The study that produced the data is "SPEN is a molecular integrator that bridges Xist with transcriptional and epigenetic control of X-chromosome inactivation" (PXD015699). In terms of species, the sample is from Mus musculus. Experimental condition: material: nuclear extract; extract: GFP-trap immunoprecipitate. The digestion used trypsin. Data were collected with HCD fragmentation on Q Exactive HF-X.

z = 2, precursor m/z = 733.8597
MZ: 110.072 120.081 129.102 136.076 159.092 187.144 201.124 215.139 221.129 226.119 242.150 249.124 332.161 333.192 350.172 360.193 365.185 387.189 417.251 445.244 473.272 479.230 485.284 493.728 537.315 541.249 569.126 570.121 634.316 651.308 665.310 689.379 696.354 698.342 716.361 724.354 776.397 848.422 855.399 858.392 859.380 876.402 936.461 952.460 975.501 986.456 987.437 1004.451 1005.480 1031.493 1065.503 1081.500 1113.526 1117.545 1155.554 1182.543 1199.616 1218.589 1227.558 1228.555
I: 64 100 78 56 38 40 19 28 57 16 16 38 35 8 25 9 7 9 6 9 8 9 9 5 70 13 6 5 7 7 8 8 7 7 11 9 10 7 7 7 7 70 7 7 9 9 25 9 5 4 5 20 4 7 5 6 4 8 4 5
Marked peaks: 120.08 -> imm(F), 129.10 -> y_1-H2O+, 876.40 -> y_7+, 221.13 -> a_2+, 187.14 -> internal TI-CO, 159.09 -> imm(W), 249.12 -> b_2+, 332.16 -> b_3-H2O+, 215.14 -> internal TI, 350.17 -> b_3+, 987.44 -> y_8-NH3+, 242.15 -> internal IQ, 226.12 -> internal QP, 1004.45 -> y_8+, 445.24 -> b_4-H2O+, 986.46 -> y_8-H2O+, 479.23 -> y_4+, 665.31 -> y_5+, 1218.59 -> y_10+, 858.39 -> y_7-H2O+, 365.19 -> y_3+, 1117.55 -> y_9+, 859.38 -> y_7-NH3+, 493.73 -> y_8-H2O++
Call: TFTIQPNWNSMK, probability 0.99
Modified residues: none
Formula: C66H99N17O19S
Theoretical neutral mass: 1465.7024 Da
Precursor error: +1.7 ppm
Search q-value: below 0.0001
Protein: Kinesin-like protein KIF14 (Kif14, L0N7N1)
Location: 1114-1125
Measured neutral mass: 1465.705 Da